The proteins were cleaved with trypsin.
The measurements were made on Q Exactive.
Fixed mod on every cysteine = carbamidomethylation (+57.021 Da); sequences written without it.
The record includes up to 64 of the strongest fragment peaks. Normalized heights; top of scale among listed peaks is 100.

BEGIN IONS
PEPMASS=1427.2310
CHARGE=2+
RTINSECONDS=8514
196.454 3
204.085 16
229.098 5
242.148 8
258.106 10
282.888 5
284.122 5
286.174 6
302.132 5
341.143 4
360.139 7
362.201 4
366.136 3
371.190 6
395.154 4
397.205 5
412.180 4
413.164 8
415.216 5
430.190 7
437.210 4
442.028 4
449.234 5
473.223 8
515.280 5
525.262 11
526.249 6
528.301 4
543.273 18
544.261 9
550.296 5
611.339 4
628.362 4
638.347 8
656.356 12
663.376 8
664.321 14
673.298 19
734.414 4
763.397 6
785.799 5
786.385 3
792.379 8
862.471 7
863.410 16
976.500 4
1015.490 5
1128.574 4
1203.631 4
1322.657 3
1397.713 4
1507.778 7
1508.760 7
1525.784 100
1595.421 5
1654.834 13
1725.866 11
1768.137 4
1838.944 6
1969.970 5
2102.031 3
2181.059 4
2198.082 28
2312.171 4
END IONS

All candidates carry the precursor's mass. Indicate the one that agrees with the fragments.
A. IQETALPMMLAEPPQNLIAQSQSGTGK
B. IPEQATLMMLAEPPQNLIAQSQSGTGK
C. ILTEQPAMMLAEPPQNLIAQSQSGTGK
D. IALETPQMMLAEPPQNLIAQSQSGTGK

Answer: A
Ion types: b and y; matched: 20 for A, 15 for B, 15 for C and 16 for D.

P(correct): 0.99
Ions assigned:
y4+: 362.20
y5+: 449.23
y7+: 664.32
y8+: 792.38
y9+: 863.41
y10+: 976.50
y12+: 1203.63
y15+: 1525.78
y15++: 763.40
y16+: 1654.83
y17+: 1725.87
y18+: 1838.94
y19+: 1969.97
y21+: 2198.08
b2+: 242.15
b3+: 371.19
b5+: 543.27
b6+: 656.36
b9+: 1015.49
b10+: 1128.57
y15-H2O+: 1507.78
y15-NH3+: 1508.76
y21-NH3+: 2181.06
b5-H2O+: 525.26
b5-NH3+: 526.25
b6-H2O+: 638.35
a5+: 515.28
a6+: 628.36
PM internal: 229.10
QE internal: 258.11
ETA-H2O internal: 284.12
TAL internal: 286.17
ETA internal: 302.13
PMM internal: 360.14
ETAL internal: 415.22
QETA internal: 430.19
PPQN internal: 437.21
LPMM internal: 473.22
PMMLA internal: 544.26
PPQNL internal: 550.30
PPQNLI internal: 663.38
PMMLAE internal: 673.30